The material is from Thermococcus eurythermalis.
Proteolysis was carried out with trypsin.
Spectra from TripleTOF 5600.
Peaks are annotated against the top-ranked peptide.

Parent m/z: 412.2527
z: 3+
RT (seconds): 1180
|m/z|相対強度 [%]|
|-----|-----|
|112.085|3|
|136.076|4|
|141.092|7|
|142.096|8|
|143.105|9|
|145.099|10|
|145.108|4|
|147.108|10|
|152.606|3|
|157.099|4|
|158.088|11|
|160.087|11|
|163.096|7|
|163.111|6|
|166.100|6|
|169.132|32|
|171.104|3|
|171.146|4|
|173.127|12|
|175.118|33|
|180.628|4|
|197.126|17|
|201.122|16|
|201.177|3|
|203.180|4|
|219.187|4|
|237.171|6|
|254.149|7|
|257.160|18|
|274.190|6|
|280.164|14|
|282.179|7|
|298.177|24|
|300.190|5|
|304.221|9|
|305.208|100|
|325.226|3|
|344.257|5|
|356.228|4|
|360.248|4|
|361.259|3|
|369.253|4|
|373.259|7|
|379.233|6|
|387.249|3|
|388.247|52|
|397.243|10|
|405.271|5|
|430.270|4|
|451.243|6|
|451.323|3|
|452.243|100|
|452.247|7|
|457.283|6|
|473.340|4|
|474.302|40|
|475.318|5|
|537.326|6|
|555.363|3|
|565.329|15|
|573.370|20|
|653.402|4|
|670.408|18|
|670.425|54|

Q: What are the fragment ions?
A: y1 175.118 | y2-NH3 257.160 | y2 274.190 | PVT-H2O internal 280.164 | VTV-H2O internal 282.179 | PVT internal 298.177 | VTV internal 300.190 | y3-NH3 356.228 | y3 373.259 | PVTV internal 397.243 | b1 452.247 | y4-NH3 457.283 | y4 474.302 | y5-H2O 555.363 | b2 565.329 | y5 573.370 | y6-NH3 653.402 | y6 670.425

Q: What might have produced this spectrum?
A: (itraq8)-M(ox)IPVTVVR - firm, 99%

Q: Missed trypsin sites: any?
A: Zero.

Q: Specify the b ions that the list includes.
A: b1 and b2.

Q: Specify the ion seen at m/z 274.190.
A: m/z: 274.190 | Ion: y2 | Description: the last 2 residues (VR), charge 1+

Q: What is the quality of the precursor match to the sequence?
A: The computed m/z is 412.2547; the error is therefore -4.8 ppm.